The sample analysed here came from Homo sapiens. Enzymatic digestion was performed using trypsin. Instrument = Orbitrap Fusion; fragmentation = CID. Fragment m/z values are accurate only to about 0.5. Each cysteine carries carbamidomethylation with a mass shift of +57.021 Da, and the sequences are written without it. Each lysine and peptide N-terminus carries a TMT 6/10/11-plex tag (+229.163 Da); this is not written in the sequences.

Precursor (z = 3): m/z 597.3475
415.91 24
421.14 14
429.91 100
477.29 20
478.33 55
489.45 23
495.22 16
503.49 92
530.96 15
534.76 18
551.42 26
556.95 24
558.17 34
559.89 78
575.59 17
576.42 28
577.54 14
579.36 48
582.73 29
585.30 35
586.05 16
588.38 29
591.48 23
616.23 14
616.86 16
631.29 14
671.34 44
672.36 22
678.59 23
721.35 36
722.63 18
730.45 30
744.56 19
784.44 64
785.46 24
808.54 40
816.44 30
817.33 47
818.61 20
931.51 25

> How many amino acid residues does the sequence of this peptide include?
13 residues.

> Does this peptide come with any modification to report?
Modifications to report: none.

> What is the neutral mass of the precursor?
Neutral mass: 1789.021 Da; formula: (m/z − 1.00728) × 3.

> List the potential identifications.
1. TTAQVLIRFPMQR (confidence 0.98)

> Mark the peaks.
503.49: b3
530.96: y8^2+
556.95: b8^2+
678.59: y5
730.45: b5 or y12^2+
744.56: b11^2+
808.54: b12^2+

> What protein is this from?
Aldo-keto reductase family 1 member B1 (AKR1B1, P15121), residues 244 to 256.

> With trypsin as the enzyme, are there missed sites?
Yes: after R8 (1 in all).

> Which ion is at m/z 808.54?
The signal at m/z 808.54 corresponds to b12^2+, namely the first 12 residues (TTAQVLIRFPMQ), charge 2+.